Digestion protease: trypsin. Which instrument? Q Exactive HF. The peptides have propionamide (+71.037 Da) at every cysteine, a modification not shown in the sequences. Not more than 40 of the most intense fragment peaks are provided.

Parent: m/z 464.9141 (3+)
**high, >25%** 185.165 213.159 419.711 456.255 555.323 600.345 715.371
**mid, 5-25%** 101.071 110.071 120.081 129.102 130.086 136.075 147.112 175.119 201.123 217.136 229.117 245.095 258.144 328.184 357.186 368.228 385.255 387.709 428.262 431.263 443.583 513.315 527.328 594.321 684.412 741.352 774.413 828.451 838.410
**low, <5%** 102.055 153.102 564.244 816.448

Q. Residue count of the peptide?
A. 12 amino acid residues.

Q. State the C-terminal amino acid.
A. It is lysine (K).

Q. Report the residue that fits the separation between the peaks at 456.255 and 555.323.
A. gap=99.068; residue=valine (V); residue mass=99.068

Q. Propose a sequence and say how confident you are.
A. RAEVVPM[Oxidation]YGVQK (99%)

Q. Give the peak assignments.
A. 101.071: imm(Q) | 102.055: imm(E) | 129.102: y1-H2O | 130.086: y1-NH3 | 136.075: imm(Y) | 147.112: y1 | 258.144: y2-NH3 | 357.186: b3 | 387.709: y7-CH4SO^2 | 419.711: y7^2 | 428.262: a4 | 431.263: y4 | 443.583: precursor-CH4SO^3 | 456.255: b4 | 527.328: a5 | 555.323: b5 | 564.244: int. PM[Oxidation]YGV | 594.321: y5 | 741.352: y6 | 774.413: y7-CH4SO | 838.410: y7
Further peaks fit a co-eluting peptide: VLDSGAPIR (2+), giving 175.119: y1 | 213.159: b2 | 328.184: b3 | 385.255: y3 | 513.315: y5 | 600.345: y6 | 715.371: y7 | 828.451: y8